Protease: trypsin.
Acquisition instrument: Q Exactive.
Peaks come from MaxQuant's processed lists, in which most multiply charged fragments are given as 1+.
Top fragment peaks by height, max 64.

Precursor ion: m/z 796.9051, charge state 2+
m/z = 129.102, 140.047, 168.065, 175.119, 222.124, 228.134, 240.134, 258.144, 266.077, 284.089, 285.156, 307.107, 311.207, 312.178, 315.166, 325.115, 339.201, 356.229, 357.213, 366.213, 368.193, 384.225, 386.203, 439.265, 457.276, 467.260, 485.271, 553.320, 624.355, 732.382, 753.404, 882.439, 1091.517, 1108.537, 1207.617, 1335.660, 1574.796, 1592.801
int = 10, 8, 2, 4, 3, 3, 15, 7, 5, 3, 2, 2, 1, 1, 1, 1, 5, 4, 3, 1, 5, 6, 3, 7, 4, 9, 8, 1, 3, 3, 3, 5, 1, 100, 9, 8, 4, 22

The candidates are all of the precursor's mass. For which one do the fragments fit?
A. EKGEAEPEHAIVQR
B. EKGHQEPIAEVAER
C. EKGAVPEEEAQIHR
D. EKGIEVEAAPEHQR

C.

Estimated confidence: 99%
Peaks accounted for: 175.119 is y1, 228.134 is int. GAV, 240.134 is b2-H2O, 258.144 is b2, 312.178 is y2, 315.166 is b3, 356.229 is int. KGAV, 368.193 is b4-H2O, 386.203 is b4, 457.276 is a5, 467.260 is b5-H2O, 485.271 is b5, 553.320 is y4, 624.355 is y5, 732.382 is y13 2+, 753.404 is y6, 882.439 is y7, 1091.517 is y9-NH3, 1108.537 is y9, 1207.617 is y10, 1335.660 is y12, 1592.801 is precursor